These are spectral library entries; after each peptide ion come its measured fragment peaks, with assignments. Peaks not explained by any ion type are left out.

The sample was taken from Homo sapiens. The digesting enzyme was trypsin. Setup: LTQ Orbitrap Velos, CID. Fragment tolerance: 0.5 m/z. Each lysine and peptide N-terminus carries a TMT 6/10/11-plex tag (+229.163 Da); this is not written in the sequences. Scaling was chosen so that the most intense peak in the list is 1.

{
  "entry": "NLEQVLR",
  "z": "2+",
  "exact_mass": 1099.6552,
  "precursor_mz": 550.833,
  "mass": [175.14, 271.27, 344.33, 429.30, 440.45, 457.35, 458.46, 497.36, 515.38, 586.48, 587.43, 644.56, 686.49, 714.47, 715.48, 757.59, 785.66, 813.59, 814.53, 926.63, 927.64],
  "intensity": [0.39, 0.25, 0.46, 0.16, 0.09, 0.40, 0.12, 0.13, 0.67, 0.87, 0.20, 0.23, 0.10, 1.00, 0.43, 0.46, 0.14, 0.93, 0.42, 0.50, 0.23],
  "ann": ["y1", "y2-NH3", "b1", "a2", "b2-NH3", "b2", "b2 isotope", "y4-H2O", "y4", "b3", "b3 isotope", "y5", "a4", "b4", "b4 isotope", "y6", "a5", "b5", "b5 isotope", "b6", "b6 isotope"]
}
ID confidence: 99%